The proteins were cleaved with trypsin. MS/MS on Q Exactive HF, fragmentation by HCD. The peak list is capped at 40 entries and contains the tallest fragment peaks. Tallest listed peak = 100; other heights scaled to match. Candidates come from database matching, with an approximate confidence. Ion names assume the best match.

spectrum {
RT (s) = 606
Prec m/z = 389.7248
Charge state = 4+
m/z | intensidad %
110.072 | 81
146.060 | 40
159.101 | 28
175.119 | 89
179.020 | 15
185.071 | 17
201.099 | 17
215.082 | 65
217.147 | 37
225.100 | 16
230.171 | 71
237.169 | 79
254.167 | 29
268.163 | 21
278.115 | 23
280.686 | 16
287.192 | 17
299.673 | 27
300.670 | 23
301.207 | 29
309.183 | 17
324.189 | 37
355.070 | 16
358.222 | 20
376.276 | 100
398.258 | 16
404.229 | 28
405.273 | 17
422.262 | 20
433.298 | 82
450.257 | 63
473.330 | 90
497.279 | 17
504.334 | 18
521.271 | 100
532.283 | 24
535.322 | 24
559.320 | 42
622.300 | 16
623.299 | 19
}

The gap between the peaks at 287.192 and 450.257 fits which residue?
The match is tyrosine (Y): gap 163.065, residue mass 163.063.

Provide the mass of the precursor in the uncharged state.
The m/z less the proton mass (1.00728), all multiplied by 4, is 1554.870 Da.

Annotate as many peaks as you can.
376.28  y1+
504.33  y2+
497.28  y6++
287.19  b1+
450.26  b2+
422.26  a2+
110.07  immonium H
230.17  cleaved tag

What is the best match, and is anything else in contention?
[TMT6plex]-GYISHQHQK[TMT6plex]
Probability correct: 0.99

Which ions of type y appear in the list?
y1, y2 and y6.

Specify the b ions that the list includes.
b1 and b2.